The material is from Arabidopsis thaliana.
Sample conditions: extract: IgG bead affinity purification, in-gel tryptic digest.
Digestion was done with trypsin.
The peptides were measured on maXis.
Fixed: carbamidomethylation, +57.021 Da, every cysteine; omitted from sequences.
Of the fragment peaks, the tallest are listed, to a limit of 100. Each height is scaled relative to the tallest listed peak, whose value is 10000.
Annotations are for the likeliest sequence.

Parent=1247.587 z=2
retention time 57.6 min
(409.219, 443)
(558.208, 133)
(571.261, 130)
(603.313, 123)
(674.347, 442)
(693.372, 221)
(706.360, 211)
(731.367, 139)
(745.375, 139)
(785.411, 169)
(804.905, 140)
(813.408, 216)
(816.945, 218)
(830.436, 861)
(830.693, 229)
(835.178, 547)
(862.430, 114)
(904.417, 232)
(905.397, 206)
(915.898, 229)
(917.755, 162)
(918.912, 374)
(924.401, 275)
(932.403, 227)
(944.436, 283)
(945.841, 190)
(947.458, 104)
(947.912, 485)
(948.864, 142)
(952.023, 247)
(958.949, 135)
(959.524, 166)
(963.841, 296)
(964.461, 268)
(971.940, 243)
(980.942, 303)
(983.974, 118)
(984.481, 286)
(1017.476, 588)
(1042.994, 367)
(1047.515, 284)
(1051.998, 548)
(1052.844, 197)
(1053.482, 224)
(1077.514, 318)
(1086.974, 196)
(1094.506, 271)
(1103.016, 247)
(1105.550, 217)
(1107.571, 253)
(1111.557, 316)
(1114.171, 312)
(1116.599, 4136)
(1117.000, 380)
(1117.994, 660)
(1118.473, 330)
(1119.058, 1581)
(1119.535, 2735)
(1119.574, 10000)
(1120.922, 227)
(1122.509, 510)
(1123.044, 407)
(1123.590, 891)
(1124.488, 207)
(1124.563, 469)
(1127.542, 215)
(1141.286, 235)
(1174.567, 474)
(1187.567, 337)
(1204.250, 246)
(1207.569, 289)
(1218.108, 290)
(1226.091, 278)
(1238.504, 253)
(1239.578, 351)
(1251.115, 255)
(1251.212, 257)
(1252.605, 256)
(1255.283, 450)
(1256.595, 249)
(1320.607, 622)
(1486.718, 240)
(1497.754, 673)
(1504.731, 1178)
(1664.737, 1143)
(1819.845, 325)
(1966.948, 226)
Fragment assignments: y3 at 409.219, b5 at 603.313, b6 at 674.347, b7 at 731.367, b8-NH3 at 813.408, b8 at 830.436, b12 at 1174.567, y11 at 1320.607, y15 at 1664.737
Rank 1: VNEFIAGVGTDAPDVEEENVFSR
Confidence: likely
Neutral mass: 2493.159 Da